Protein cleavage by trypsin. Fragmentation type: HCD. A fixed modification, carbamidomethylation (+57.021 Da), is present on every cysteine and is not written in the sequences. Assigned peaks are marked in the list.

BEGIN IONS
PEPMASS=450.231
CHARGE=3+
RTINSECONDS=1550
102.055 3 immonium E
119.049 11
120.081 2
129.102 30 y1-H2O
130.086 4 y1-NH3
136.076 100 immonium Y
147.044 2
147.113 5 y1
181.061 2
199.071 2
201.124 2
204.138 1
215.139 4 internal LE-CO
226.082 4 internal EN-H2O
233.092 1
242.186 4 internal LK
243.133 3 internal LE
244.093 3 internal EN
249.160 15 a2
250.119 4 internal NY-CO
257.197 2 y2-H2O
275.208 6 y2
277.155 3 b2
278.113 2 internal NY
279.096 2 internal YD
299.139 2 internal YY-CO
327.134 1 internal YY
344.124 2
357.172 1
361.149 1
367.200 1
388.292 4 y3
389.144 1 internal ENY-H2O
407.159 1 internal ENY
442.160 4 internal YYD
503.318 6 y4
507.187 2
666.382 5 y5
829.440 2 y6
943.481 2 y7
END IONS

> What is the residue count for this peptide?
The peptide has 10 residues.

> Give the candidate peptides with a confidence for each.
YLENYYDLKK (99%)

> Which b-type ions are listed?
b2.